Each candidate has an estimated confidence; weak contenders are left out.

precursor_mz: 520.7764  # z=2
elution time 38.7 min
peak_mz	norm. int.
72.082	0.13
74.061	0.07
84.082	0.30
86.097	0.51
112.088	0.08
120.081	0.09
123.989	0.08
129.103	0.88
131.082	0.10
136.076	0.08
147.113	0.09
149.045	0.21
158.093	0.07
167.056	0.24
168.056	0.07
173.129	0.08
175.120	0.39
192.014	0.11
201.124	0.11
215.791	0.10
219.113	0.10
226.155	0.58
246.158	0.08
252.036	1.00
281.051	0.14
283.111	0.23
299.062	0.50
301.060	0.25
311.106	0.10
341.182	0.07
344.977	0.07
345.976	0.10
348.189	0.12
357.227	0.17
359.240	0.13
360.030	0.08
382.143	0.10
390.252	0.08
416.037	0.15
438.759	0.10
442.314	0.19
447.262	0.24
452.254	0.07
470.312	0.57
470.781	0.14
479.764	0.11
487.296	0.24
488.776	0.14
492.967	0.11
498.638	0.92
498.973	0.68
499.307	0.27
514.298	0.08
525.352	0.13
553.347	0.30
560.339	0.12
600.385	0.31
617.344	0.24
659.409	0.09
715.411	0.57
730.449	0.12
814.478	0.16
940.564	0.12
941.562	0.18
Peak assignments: 72.082 [imm. V]; 84.082 [imm. K-NH3]; 86.097 [imm. L/I]; 129.103 [y1-H2O]; 136.076 [imm. Y]; 147.113 [y1]; 283.111 [a2]; 311.106 [b2]; 348.189 [y4]; 382.143 [b3]; 447.262 [y5]; 488.776 [p-CH4SO²⁺]; 560.339 [y6]; 659.409 [y7]; 730.449 [y8]
Assignment: M[Oxidation]YAVIVSGGK
Reliability: 90%
Theoretical neutral mass: 1039.5372 Da; Explained intensity: 23%; Bonds covered: 6 of 9; Precursor neutral mass: 1039.538 Da; Order not fixed by the main ion series: M1-Y2, S7-G9

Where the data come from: The protein sample was treated with trypsin for digestion. The fragmentation method was HCD, and the measurements were made on Q Exactive HF-X.